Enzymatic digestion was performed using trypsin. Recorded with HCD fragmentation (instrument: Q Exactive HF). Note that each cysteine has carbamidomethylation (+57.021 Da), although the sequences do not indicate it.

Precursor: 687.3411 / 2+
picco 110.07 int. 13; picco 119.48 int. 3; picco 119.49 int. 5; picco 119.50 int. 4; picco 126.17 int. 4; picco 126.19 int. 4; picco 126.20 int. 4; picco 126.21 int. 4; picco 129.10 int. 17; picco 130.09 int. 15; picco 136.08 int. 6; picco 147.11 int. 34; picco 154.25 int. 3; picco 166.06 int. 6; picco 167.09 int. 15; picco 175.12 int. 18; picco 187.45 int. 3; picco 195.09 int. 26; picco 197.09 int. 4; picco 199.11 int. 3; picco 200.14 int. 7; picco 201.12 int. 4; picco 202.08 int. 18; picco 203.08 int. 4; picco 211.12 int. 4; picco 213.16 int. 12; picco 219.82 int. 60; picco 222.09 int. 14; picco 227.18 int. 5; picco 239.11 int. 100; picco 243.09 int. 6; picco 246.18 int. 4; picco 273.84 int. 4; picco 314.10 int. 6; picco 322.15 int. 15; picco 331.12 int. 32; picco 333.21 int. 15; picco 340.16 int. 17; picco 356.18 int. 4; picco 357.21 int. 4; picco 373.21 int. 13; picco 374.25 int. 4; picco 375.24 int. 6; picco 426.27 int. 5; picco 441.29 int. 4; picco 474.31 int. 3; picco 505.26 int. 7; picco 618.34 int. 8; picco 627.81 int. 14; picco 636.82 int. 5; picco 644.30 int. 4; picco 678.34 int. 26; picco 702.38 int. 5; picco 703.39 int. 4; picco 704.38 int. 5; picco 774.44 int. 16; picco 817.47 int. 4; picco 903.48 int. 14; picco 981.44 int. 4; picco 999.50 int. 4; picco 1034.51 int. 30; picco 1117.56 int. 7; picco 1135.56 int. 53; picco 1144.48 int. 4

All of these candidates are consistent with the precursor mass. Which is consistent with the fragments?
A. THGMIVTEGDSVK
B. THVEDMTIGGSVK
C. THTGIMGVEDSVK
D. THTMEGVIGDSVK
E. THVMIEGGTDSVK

D, sequence THTMEGVIGDSVK. The b and y ion matches total 7 for A, 6 for B, 8 for C, 12 for D and 7 for E.

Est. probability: 99%
Explained peaks: b2+ (239.11), y11+ (1135.56), y1+ (147.11), y10+ (1034.51), parent-H2O++ (678.34), y1-H2O+ (129.10), b3+ (340.16), y8+ (774.44), y1-NH3+ (130.09), b3-H2O+ (322.15), y3+ (333.21), y9+ (903.48), y12-H2O++ (627.81), H immonium (110.07), internal VI (213.16), y6+ (618.34), y5+ (505.26), y11-H2O+ (1117.56), y12++ (636.82), y2+ (246.18), a2+ (211.12)